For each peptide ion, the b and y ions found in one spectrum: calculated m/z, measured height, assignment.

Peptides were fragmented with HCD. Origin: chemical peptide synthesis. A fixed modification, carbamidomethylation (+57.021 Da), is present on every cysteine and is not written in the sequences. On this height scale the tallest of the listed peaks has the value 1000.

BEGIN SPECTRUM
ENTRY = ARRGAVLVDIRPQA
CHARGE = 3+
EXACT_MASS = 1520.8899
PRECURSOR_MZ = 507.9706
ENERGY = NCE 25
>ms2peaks
(798.447 : 105) [y7]
(699.378 : 96) [y6]
(647.883 : 26) [y12^2]
(604.373 : 46) [b11^2]
(584.352 : 473) [y5]
(469.780 : 1000) [b9^2]
(412.267 : 55) [b8^2]
(399.727 : 38) [y7^2]
(362.732 : 45) [b7^2]
(315.166 : 56) [y3]
(306.190 : 23) [b6^2]
(218.114 : 31) [y2]
END SPECTRUM

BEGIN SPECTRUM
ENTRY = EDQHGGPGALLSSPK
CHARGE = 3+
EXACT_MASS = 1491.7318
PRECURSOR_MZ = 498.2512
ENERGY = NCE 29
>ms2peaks
(983.552 : 17) [y11]
(962.433 : 136) [b10]
(869.509 : 16) [y9]
(849.349 : 404) [b9]
(778.311 : 140) [b8]
(772.456 : 201) [y8]
(721.290 : 7) [b7]
(715.435 : 95) [y7]
(682.352 : 30) [y14^2]
(644.398 : 383) [y6]
(624.838 : 7) [y13^2]
(624.237 : 133) [b6]
(567.216 : 27) [b5]
(560.809 : 26) [y12^2]
(531.314 : 1000) [y5]
(510.194 : 22) [b4]
(481.720 : 22) [b10^2]
(435.258 : 73) [y9^2]
(425.178 : 85) [b9^2]
(418.230 : 636) [y4]
(389.659 : 35) [b8^2]
(373.135 : 3) [b3]
(331.198 : 175) [y3]
(322.703 : 47) [y6^2]
(266.160 : 60) [y5^2]
(245.077 : 7) [b2]
(244.166 : 476) [y2]
(147.113 : 42) [y1]
END SPECTRUM

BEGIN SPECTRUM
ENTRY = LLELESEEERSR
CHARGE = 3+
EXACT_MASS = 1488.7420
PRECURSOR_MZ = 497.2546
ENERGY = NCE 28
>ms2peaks
(688.836 : 270) [y11^2]
(632.294 : 1000) [y10^2]
(567.773 : 254) [y9^2]
(547.295 : 9) [y4]
(511.231 : 98) [y8^2]
(446.710 : 57) [y7^2]
(418.252 : 7) [y3]
(403.194 : 7) [y6^2]
(356.218 : 34) [b3]
(338.672 : 8) [y5^2]
(274.151 : 8) [y4^2]
(227.175 : 137) [b2]
(175.119 : 21) [y1]
END SPECTRUM

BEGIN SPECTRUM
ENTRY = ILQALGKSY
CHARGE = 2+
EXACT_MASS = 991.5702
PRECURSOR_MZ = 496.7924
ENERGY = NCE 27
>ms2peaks
(879.493 : 297) [y8]
(811.504 : 97) [b8]
(766.409 : 1000) [y7]
(724.472 : 44) [b7]
(638.351 : 916) [y6]
(596.377 : 23) [b6]
(567.314 : 447) [y5]
(539.355 : 94) [b5]
(454.230 : 618) [y4]
(440.250 : 193) [y8^2]
(426.271 : 257) [b4]
(397.208 : 92) [y3]
(383.708 : 379) [y7^2]
(355.234 : 379) [b3]
(284.160 : 108) [y5^2]
(269.113 : 230) [y2]
(227.175 : 671) [b2]
(182.081 : 137) [y1]
END SPECTRUM

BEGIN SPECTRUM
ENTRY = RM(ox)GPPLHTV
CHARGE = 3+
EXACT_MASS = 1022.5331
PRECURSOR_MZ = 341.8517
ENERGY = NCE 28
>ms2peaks
(566.330 : 211) [y5]
(469.277 : 54) [y4]
(361.165 : 1000) [b3]
(356.193 : 189) [y3]
(304.144 : 88) [b2]
(219.134 : 36) [y2]
(181.086 : 90) [b3^2]
(152.576 : 70) [b2^2]
(118.086 : 16) [y1]
(110.071 : 228) [immonium H]
END SPECTRUM

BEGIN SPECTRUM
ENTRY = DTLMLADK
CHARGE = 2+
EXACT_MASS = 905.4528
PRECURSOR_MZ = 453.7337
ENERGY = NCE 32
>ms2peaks
(791.433 : 24) [y7]
(690.385 : 755) [y6]
(577.301 : 1000) [y5]
(461.206 : 9) [b4]
(446.261 : 705) [y4]
(345.696 : 11) [y6^2]
(333.177 : 610) [y3]
(330.166 : 96) [b3]
(262.140 : 509) [y2]
(217.082 : 413) [b2]
(147.113 : 262) [y1]
END SPECTRUM

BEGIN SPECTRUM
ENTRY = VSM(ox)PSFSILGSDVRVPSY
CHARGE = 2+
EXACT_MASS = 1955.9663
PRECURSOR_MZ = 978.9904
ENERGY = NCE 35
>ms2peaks
(1623.838 : 498) [y15]
(1591.815 : 14) [b15]
(1526.785 : 88) [y14]
(1492.746 : 23) [b14]
(1439.753 : 182) [y13]
(1292.684 : 450) [y12]
(1205.652 : 222) [y11]
(1092.568 : 691) [y10]
(979.484 : 789) [y9]
(978.496 : 35) [b9]
(922.463 : 130) [y8]
(865.412 : 10) [b8]
(835.431 : 95) [y7]
(812.422 : 33) [y15^2]
(752.328 : 21) [b7]
(720.404 : 1000) [y6]
(665.296 : 22) [b6]
(621.336 : 139) [y5]
(465.234 : 37) [y4]
(366.166 : 273) [y3]
(334.143 : 95) [b3]
(269.113 : 68) [y2]
(187.108 : 47) [b2]
(182.081 : 38) [y1]
END SPECTRUM

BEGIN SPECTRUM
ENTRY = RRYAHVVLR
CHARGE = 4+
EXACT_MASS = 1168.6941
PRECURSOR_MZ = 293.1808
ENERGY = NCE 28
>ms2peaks
(684.369 : 41) [b5]
(547.310 : 151) [b4]
(486.340 : 149) [y4]
(392.222 : 81) [b6^2]
(387.271 : 734) [y3]
(342.688 : 1000) [b5^2]
(288.203 : 594) [y2]
(274.159 : 119) [b4^2]
(238.640 : 48) [b3^2]
(228.794 : 148) [b5^3]
(175.119 : 350) [y1]
(157.108 : 29) [b2^2]
END SPECTRUM